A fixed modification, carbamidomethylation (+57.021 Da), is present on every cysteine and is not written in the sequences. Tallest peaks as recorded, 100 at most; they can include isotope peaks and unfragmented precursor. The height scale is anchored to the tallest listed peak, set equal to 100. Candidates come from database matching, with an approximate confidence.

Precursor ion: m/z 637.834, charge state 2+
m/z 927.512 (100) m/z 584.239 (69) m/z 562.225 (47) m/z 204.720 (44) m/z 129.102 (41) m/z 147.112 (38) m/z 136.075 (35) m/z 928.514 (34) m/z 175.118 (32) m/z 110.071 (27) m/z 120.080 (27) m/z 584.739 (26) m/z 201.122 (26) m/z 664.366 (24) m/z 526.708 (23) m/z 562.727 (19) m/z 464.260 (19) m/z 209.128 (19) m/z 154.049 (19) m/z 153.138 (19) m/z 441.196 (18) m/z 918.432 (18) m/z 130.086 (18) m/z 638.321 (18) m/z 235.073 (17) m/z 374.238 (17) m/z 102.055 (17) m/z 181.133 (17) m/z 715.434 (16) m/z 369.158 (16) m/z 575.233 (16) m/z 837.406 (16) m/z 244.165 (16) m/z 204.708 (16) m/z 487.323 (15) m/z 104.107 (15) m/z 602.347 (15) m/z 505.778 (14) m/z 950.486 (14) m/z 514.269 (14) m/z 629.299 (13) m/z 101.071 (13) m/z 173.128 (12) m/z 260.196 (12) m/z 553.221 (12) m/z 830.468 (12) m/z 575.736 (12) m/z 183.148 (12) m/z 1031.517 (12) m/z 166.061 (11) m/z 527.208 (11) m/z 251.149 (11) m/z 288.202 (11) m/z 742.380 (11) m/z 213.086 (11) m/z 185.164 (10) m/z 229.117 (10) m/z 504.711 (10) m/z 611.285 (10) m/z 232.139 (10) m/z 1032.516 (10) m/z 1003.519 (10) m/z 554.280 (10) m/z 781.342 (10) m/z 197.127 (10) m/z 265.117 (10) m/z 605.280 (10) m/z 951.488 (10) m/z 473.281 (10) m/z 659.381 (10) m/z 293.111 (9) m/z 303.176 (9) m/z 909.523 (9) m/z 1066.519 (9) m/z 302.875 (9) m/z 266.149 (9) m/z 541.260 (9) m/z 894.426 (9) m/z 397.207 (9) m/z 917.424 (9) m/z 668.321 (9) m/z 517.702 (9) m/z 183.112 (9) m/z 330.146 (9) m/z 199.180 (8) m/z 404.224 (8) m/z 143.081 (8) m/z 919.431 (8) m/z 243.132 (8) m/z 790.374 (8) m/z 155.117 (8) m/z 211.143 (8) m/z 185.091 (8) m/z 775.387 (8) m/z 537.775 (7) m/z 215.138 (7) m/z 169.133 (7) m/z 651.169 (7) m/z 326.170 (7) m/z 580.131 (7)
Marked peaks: none made
Top candidate: no peptide assigned

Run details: Biological source: Mus musculus. Conditions of this sample: genotype: wild type; treatment: anti-MCCA antibody pull-down. Proteins were subjected to digestion with trypsin. Fragmentation by HCD; spectra measured on Q Exactive.